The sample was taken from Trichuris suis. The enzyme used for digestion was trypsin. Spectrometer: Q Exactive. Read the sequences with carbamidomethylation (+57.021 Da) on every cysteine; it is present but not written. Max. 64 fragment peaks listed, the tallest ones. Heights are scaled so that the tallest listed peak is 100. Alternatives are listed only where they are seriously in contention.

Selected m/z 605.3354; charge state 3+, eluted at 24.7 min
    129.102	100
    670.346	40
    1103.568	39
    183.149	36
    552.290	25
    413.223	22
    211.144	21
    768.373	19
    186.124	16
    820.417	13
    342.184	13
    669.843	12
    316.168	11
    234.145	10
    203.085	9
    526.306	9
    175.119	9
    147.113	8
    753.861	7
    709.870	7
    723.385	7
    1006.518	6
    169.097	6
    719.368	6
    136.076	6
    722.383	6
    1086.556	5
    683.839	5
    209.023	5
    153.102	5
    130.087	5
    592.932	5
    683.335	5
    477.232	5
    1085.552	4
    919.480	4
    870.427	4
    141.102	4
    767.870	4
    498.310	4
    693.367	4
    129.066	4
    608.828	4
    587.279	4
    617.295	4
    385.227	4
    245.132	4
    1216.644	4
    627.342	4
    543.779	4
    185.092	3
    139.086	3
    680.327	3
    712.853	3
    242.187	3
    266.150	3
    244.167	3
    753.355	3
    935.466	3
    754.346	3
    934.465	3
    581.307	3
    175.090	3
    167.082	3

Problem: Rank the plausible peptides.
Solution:
- GKPIMALPSVTNKNESK - 99%

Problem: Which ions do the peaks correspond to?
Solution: y1+ 147.11, y2+ 234.15, y4+ 477.23, y6+ 719.37, y7+ 820.42, y8+ 919.48, y9+ 1006.52, y10+ 1103.57, y10++ 552.29, y11+ 1216.64, y11++ 608.83, y13++ 709.87, b2+ 186.12, y1-H2O+ 129.10, y1-NH3+ 130.09, y10-H2O+ 1085.55, y10-NH3++ 543.78, b2-NH3+ 169.10, b3-NH3+ 266.15, b6-NH3+ 581.31, IMA internal 316.17, PIM internal 342.18, PIMA internal 413.22, PIMAL internal 526.31, PSVTNK internal 627.34, y10-H2O+ isotope 1086.56

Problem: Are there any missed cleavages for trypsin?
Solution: 1: after K13.

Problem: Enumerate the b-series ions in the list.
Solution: b2.

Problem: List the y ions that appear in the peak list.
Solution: y1, y2, y4, y6, y7, y8, y9, y10, y11 and y13.